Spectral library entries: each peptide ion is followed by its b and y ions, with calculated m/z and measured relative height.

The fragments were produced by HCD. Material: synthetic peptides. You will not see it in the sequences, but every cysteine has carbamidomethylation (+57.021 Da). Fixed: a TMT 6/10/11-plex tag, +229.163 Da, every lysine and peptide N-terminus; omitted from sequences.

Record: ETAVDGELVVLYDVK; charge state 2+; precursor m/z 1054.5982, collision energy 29
| 359.213 | 190 | [b1]
| 376.276 | 360 | [y1]
| 460.260 | 70 | [b2]
| 475.344 | 870 | [y2]
| 531.298 | 210 | [b3]
| 590.371 | 230 | [y3]
| 630.366 | 290 | [b4]
| 745.393 | 1000 | [b5]
| 753.434 | 300 | [y4]
| 802.414 | 60 | [b6]
| 866.518 | 310 | [y5]
| 931.457 | 240 | [b7]
| 965.587 | 350 | [y6]
| 1044.541 | 280 | [b8]
| 1064.655 | 200 | [y7]
| 1143.609 | 410 | [b9]
| 1177.739 | 160 | [y8]
| 1242.678 | 330 | [b10]
| 1306.782 | 20 | [y9]
| 1355.762 | 220 | [b11]
| 1363.803 | 610 | [y10]
| 1478.830 | 210 | [y11]
| 1518.825 | 100 | [b12]
| 1577.899 | 90 | [y12]
| 1633.852 | 360 | [b13]
| 1648.936 | 60 | [y13]
| 1732.921 | 80 | [b14]
| 1749.984 | 70 | [y14]

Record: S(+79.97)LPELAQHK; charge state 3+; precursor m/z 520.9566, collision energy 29
| 257.171 | 610 | [y2^2+]
| 321.200 | 130 | [y3^2+]
| 356.719 | 290 | [y4^2+]
| 376.276 | 860 | [y1]
| 397.169 | 100 | [b1]
| 413.261 | 330 | [y5^2+]
| 510.253 | 150 | [b2]
| 513.335 | 1000 | [y2]
| 526.309 | 130 | [y7^2+]
| 582.851 | 100 | [y8^2+]
| 593.297 | 90 | [b8^2+]
| 641.393 | 190 | [y3]
| 712.430 | 120 | [y4]
| 736.348 | 570 | [b4]
| 825.514 | 20 | [y5]
| 849.432 | 220 | [b5]
| 920.469 | 250 | [b6]
| 1048.528 | 150 | [b7]

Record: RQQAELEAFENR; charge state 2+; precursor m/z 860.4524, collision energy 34
| 175.119 | 760 | [y1]
| 289.162 | 1000 | [y2]
| 386.271 | 360 | [b1]
| 418.204 | 90 | [y3]
| 478.280 | 170 | [b6^2+]
| 514.330 | 90 | [b2]
| 542.801 | 800 | [b7^2+]
| 565.273 | 90 | [y4]
| 578.320 | 460 | [b8^2+]
| 636.310 | 540 | [y5]
| 642.388 | 70 | [b3]
| 651.854 | 170 | [b9^2+]
| 713.426 | 60 | [b4]
| 716.375 | 130 | [b10^2+]
| 765.353 | 100 | [y6]
| 773.397 | 150 | [b11^2+]
| 842.468 | 350 | [b5]
| 878.437 | 300 | [y7]
| 955.552 | 90 | [b6]
| 1007.479 | 100 | [y8]
| 1078.516 | 200 | [y9]
| 1084.595 | 450 | [b7]
| 1155.632 | 200 | [b8]
| 1206.575 | 140 | [y10]
| 1302.700 | 110 | [b9]
| 1334.634 | 310 | [y11]
| 1431.743 | 260 | [b10]
| 1545.786 | 290 | [b11]

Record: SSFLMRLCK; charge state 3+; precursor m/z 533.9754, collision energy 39
| 317.202 | 167 | [b1]
| 376.276 | 750 | [y1]
| 404.234 | 267 | [b2]
| 468.770 | 83 | [y5^2+]
| 476.268 | 367 | [b6^2+]
| 525.312 | 83 | [y6^2+]
| 536.306 | 1000 | [y2]
| 551.303 | 833 | [b3]
| 612.825 | 117 | [b8^2+]
| 642.362 | 333 | [y8^2+]
| 649.390 | 733 | [y3]
| 664.387 | 967 | [b4]
| 795.427 | 233 | [b5]

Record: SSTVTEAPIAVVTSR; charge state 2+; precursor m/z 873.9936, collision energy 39
| 175.119 | 480 | [y1]
| 262.151 | 140 | [y2]
| 317.202 | 520 | [b1]
| 363.199 | 160 | [y3]
| 404.234 | 400 | [b2]
| 462.267 | 170 | [y4]
| 505.282 | 740 | [b3]
| 561.336 | 100 | [y5]
| 604.350 | 500 | [b4]
| 632.373 | 120 | [y6]
| 705.398 | 300 | [b5]
| 745.457 | 30 | [y7]
| 834.441 | 670 | [b6]
| 842.509 | 500 | [y8]
| 905.478 | 1000 | [b7]
| 913.547 | 550 | [y9]
| 1002.531 | 40 | [b8]
| 1042.589 | 190 | [y10]
| 1115.615 | 110 | [b9]
| 1143.637 | 410 | [y11]
| 1186.652 | 130 | [b10]
| 1242.705 | 180 | [y12]
| 1285.720 | 60 | [b11]
| 1343.753 | 130 | [y13]
| 1384.788 | 20 | [b12]
| 1430.785 | 160 | [y14]
| 1572.868 | 70 | [b14]

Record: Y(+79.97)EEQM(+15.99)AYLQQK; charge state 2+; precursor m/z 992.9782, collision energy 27
| 376.276 | 1000 | [y1]
| 473.200 | 450 | [b1]
| 504.334 | 850 | [y2]
| 602.242 | 360 | [b2]
| 632.393 | 820 | [y3]
| 731.285 | 410 | [b3]
| 745.477 | 590 | [y4]
| 859.344 | 330 | [b4]
| 908.540 | 410 | [y5]
| 979.577 | 400 | [y6]
| 1006.379 | 250 | [b5]
| 1077.416 | 270 | [b6]
| 1126.613 | 140 | [y7]
| 1240.479 | 230 | [b7]
| 1254.671 | 170 | [y8]
| 1353.564 | 220 | [b8]
| 1481.622 | 160 | [b9]
| 1512.757 | 110 | [y10]
| 1609.681 | 160 | [b10]

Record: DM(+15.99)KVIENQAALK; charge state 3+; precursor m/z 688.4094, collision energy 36
| 345.197 | 370 | [b1]
| 376.276 | 850 | [y1]
| 380.250 | 30 | [y5^2+]
| 425.249 | 90 | [b3^2+]
| 474.783 | 290 | [b4^2+]
| 489.360 | 680 | [y2]
| 492.233 | 30 | [b2]
| 531.325 | 250 | [b5^2+]
| 560.397 | 1000 | [y3]
| 595.846 | 290 | [b6^2+]
| 631.434 | 830 | [y4]
| 652.868 | 270 | [b7^2+]
| 716.897 | 340 | [b8^2+]
| 752.416 | 280 | [b9^2+]
| 759.493 | 280 | [y5]
| 786.498 | 230 | [y10^2+]
| 787.934 | 210 | [b10^2+]
| 844.476 | 80 | [b11^2+]
| 860.016 | 70 | [y11^2+]
| 873.536 | 410 | [y6]
| 948.559 | 30 | [b4]
| 1002.578 | 400 | [y7]
| 1061.643 | 30 | [b5]
| 1115.662 | 230 | [y8]
| 1190.686 | 30 | [b6]
| 1214.731 | 100 | [y9]
| 1304.728 | 40 | [b7]

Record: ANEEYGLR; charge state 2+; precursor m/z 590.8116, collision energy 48
| 175.119 | 1000 | [y1]
| 288.203 | 70 | [y2]
| 301.207 | 310 | [b1]
| 345.224 | 110 | [y3]
| 415.250 | 350 | [b2]
| 508.288 | 300 | [y4]
| 544.293 | 510 | [b3]
| 637.330 | 100 | [y5]
| 673.335 | 490 | [b4]
| 766.373 | 20 | [y6]
| 836.399 | 80 | [b5]
| 880.416 | 30 | [y7]
| 893.420 | 80 | [b6]

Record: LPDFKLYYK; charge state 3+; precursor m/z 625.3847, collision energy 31
| 343.254 | 590 | [b1]
| 376.276 | 70 | [y1]
| 530.334 | 90 | [b5^2+]
| 539.339 | 110 | [y2]
| 555.334 | 440 | [b3]
| 586.876 | 130 | [y5^2+]
| 660.410 | 820 | [y6^2+]
| 668.407 | 70 | [b7^2+]
| 702.402 | 120 | [y3]
| 717.924 | 20 | [y7^2+]
| 749.939 | 40 | [b8^2+]
| 766.450 | 1000 | [y8^2+]
| 815.486 | 70 | [y4]

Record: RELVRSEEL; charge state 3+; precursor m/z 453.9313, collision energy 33
| 132.102 | 1000 | [y1]
| 193.639 | 472 | [b1^2+]
| 258.161 | 585 | [b2^2+]
| 261.145 | 38 | [y2]
| 314.703 | 113 | [b3^2+]
| 364.237 | 132 | [b4^2+]
| 386.271 | 19 | [b1]
| 442.287 | 94 | [b5^2+]
| 485.803 | 76 | [b6^2+]
| 515.314 | 38 | [b2]
| 550.325 | 113 | [b7^2+]
| 614.846 | 170 | [b8^2+]
| 633.320 | 57 | [y5]
| 732.389 | 94 | [y6]
| 845.473 | 170 | [y7]
| 974.515 | 76 | [y8]